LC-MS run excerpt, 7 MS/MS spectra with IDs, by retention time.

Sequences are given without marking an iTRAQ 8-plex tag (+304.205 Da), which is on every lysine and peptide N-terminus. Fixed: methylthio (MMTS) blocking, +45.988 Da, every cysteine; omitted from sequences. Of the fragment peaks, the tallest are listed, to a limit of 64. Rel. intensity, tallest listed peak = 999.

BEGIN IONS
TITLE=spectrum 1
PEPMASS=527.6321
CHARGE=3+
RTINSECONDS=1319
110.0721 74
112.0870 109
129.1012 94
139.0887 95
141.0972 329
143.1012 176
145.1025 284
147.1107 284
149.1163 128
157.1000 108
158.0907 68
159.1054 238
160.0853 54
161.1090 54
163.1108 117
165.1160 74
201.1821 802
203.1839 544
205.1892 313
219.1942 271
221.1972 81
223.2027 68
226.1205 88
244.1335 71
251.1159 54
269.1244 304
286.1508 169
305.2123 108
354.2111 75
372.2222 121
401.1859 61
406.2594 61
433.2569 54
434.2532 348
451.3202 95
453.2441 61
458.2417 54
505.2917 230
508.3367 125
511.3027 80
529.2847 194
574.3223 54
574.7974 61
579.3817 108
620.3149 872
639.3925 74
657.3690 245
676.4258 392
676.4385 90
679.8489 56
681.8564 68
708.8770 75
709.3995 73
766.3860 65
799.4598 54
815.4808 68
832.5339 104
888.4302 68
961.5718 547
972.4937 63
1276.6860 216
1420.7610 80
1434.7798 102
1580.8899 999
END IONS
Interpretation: EADERPAGK (very high, 99%)
Identified fragments: [(451.3202, "y1+"), (508.3367, "y2+"), (579.3817, "y3+"), (676.4258, "y4+"), (832.5339, "y5+"), (961.5718, "y6+"), (574.3223, "y8++"), (434.2532, "b1+"), (505.2917, "b2+"), (620.3149, "b3+"), (453.2441, "b5++"), (888.4302, "b5-NH3+"), (406.2594, "a1+"), (1580.8899, "parent+"), (226.1205, "internal-PAG"), (112.0870, "Imm-R-NH3"), (305.2123, "intact tag")]

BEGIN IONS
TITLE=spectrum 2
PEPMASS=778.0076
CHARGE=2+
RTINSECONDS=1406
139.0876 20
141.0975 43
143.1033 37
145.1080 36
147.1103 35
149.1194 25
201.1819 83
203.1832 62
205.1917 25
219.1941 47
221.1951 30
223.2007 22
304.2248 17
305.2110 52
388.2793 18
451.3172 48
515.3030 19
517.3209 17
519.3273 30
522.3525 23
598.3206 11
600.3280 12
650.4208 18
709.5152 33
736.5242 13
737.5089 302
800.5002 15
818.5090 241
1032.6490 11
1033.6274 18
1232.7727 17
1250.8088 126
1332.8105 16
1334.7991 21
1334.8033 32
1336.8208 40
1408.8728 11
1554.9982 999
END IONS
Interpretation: KPAGAAK (high, 95%)
Identified fragments: [(451.3172, "y1+"), (522.3525, "y2+"), (650.4208, "y4+"), (818.5090, "y6+"), (737.5089, "b1+"), (709.5152, "a1+"), (1554.9982, "parent+"), (305.2110, "intact tag")]

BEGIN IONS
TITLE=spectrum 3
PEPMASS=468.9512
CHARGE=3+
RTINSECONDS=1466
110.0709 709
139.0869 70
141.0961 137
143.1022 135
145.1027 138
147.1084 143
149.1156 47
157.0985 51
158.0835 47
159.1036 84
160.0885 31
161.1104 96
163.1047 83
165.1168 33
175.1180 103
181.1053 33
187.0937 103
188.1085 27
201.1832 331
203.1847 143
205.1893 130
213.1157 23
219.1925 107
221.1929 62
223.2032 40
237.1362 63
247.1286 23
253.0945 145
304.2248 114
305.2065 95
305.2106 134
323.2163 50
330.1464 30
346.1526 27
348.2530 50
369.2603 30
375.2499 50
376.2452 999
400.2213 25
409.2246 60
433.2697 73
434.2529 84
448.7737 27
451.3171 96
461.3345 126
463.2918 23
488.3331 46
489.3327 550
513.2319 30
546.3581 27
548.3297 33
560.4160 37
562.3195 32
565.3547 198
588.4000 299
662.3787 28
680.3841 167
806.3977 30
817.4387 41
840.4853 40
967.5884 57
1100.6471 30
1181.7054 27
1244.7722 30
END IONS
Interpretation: AIVHDNK (very high, 99%)
Identified fragments: [(451.3171, "y1+"), (565.3547, "y2+"), (680.3841, "y3+"), (817.4387, "y4+"), (409.2246, "y4++"), (376.2452, "b1+"), (489.3327, "b2+"), (588.4000, "b3+"), (840.4853, "b5+"), (548.3297, "y2-NH3+"), (662.3787, "y3-H2O+"), (400.2213, "y4-H2O++"), (348.2530, "a1+"), (461.3345, "a2+"), (560.4160, "a3+"), (110.0709, "Imm-H"), (305.2106, "intact tag")]

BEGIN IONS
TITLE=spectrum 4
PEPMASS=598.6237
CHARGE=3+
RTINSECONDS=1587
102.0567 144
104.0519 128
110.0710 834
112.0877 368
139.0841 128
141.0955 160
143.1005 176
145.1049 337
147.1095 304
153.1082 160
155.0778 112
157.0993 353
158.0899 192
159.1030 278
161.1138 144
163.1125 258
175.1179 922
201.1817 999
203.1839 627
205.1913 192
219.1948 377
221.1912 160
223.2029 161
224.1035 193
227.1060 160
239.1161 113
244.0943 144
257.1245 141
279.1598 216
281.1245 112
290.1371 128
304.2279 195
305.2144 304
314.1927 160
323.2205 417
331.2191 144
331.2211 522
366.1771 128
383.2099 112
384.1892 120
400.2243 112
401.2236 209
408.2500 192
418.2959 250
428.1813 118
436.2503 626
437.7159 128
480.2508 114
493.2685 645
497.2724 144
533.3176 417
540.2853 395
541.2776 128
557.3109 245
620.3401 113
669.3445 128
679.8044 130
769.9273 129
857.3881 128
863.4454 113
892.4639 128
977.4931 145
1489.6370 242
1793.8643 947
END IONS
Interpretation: MGPSGGEGMEPERR (high, 90%)
Identified fragments: [(175.1179, "y1+"), (331.2191, "y2+"), (557.3109, "y4+"), (279.1598, "y4++"), (437.7159, "y7++"), (679.8044, "y13++"), (436.2503, "b1+"), (493.2685, "b2+"), (158.0899, "y1-NH3+"), (314.1927, "y2-NH3+"), (540.2853, "y4-NH3+"), (857.3881, "y7-NH3+"), (104.0519, "Imm-M"), (112.0877, "Imm-R-NH3")]

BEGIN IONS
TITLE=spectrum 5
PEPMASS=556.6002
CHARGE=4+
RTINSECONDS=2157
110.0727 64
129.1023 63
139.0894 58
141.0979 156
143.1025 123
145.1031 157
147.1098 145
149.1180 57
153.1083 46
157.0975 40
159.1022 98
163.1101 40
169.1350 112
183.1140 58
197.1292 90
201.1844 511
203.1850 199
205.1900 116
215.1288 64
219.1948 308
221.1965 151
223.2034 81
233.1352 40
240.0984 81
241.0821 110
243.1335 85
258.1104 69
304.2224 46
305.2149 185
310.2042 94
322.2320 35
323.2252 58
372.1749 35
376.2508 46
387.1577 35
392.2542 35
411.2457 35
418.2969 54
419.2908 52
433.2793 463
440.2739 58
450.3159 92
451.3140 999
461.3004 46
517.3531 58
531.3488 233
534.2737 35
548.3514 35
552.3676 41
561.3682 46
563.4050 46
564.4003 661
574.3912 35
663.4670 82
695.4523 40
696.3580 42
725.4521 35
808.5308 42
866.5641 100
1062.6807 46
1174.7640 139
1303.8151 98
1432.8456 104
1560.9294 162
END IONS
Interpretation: QKPVLEEQVIK (very high, 99%)
Identified fragments: [(451.3140, "y1+"), (564.4003, "y2+"), (663.4670, "y3+"), (433.2793, "b1+"), (531.3488, "b4++"), (1174.7640, "b5+"), (1303.8151, "b6+"), (1432.8456, "b7+"), (1560.9294, "b8+"), (372.1749, "internal-LEE"), (696.3580, "internal-PVLEEQ")]

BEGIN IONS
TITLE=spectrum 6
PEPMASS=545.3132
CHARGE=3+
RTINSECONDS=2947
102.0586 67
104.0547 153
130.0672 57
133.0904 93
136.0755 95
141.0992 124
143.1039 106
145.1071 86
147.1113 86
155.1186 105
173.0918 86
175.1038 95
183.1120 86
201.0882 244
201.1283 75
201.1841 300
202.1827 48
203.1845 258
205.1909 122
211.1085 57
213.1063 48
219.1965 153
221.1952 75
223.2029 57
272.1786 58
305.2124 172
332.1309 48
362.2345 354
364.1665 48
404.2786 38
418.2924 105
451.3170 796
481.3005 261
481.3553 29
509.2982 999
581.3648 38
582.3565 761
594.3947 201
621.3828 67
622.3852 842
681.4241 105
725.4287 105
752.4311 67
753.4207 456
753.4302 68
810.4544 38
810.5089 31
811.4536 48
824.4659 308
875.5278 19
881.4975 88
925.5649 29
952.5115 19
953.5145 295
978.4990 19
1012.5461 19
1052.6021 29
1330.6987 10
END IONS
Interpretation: GFIMAEVMK (very high, 99%)
Identified fragments: [(451.3170, "y1+"), (582.3565, "y2+"), (681.4241, "y3+"), (810.4544, "y4+"), (881.4975, "y5+"), (1012.5461, "y6+"), (362.2345, "b1+"), (509.2982, "b2+"), (622.3852, "b3+"), (753.4302, "b4+"), (824.4659, "b5+"), (953.5145, "b6+"), (481.3005, "a2+"), (594.3947, "a3+"), (725.4287, "a4+"), (173.0918, "internal-AE-CO"), (201.0882, "internal-AE"), (104.0547, "Imm-M"), (305.2124, "intact tag")]

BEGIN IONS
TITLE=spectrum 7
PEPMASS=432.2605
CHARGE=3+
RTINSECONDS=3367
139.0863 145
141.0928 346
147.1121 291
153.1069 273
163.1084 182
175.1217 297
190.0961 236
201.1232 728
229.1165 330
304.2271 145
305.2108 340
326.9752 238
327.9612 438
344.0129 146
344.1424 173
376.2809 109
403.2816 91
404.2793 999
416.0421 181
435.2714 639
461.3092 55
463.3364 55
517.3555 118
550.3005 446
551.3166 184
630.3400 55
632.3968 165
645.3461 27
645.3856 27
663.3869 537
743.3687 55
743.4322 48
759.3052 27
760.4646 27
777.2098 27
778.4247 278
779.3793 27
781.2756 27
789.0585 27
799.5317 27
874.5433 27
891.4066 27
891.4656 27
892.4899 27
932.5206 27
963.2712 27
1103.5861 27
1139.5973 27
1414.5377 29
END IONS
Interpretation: VLDLDLFR (very high, 99%)
Identified fragments: [(175.1217, "y1+"), (435.2714, "y3+"), (550.3005, "y4+"), (663.3869, "y5+"), (778.4247, "y6+"), (404.2793, "b1+"), (517.3555, "b2+"), (632.3968, "b3+"), (645.3856, "y5-H2O+"), (376.2809, "a1+")]

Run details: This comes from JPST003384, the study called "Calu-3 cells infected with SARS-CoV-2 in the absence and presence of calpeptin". Organism: Homo sapiens. The study examines how the proteome of the human lung adenocarcinoma cell line Calu-3 changes on SARS-CoV-2 infection. Infection was done with and without calpeptin, a cysteine protease inhibitor that acts on the viral protease Mpro and on host cathepsin L and calpain. Each sample was fractionated, apparently by cation exchange, and the fractions were analysed by LC-MS/MS. Sample details: strain: Calu-3; material: cells. Protease: trypsin. Analysis was carried out on TripleTOF 5600.